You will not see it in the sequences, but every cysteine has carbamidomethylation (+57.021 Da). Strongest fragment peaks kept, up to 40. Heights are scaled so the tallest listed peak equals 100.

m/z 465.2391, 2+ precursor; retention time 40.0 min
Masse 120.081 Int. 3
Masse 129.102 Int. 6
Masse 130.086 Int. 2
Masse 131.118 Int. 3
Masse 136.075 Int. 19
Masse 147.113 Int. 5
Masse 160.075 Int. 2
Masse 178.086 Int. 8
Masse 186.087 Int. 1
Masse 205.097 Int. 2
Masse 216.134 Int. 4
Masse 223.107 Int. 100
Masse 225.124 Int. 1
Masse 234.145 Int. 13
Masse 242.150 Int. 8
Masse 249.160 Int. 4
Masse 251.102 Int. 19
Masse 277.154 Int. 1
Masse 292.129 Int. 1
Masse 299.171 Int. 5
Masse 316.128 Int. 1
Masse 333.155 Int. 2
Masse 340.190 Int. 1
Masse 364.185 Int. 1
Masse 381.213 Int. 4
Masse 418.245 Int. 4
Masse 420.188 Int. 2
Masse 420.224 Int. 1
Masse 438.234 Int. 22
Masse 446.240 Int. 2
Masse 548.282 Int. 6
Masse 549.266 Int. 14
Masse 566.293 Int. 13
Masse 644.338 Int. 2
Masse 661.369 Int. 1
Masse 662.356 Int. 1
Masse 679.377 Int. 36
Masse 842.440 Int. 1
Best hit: SYLQGFSK (0.99)
Modified residues: none
Calculated mass: 928.4654 Da
Bonds covered: 7 of 7
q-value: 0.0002
Specificity: one end was not made by the enzyme
What each peak is:
Masse 120.081 Int. 3 = Imm-F
Masse 129.102 Int. 6 = y1-H2O
Masse 130.086 Int. 2 = y1-NH3
Masse 131.118 Int. 3 = none
Masse 136.075 Int. 19 = Imm-Y
Masse 147.113 Int. 5 = y1
Masse 160.075 Int. 2 = none
Masse 178.086 Int. 8 = none
Masse 186.087 Int. 1 = internal QG
Masse 205.097 Int. 2 = internal GF
Masse 216.134 Int. 4 = y2-H2O
Masse 223.107 Int. 100 = a2
Masse 225.124 Int. 1 = none
Masse 234.145 Int. 13 = y2
Masse 242.150 Int. 8 = internal LQ
Masse 249.160 Int. 4 = internal YL-CO
Masse 251.102 Int. 19 = b2
Masse 277.154 Int. 1 = internal YL
Masse 292.129 Int. 1 = internal GFS
Masse 299.171 Int. 5 = internal LQG
Masse 316.128 Int. 1 = none
Masse 333.155 Int. 2 = internal QGF
Masse 340.190 Int. 1 = y6 2+
Masse 364.185 Int. 1 = b3
Masse 381.213 Int. 4 = y3
Masse 418.245 Int. 4 = none
Masse 420.188 Int. 2 = internal QGFS
Masse 420.224 Int. 1 = y4-H2O
Masse 438.234 Int. 22 = y4
Masse 446.240 Int. 2 = internal LQGF
Masse 548.282 Int. 6 = y5-H2O
Masse 549.266 Int. 14 = b5
Masse 566.293 Int. 13 = y5
Masse 644.338 Int. 2 = none
Masse 661.369 Int. 1 = y6-H2O
Masse 662.356 Int. 1 = y6-NH3
Masse 679.377 Int. 36 = y6
Masse 842.440 Int. 1 = y7

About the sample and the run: The digesting enzyme was trypsin. Data were collected with HCD fragmentation on Orbitrap Exploris 480.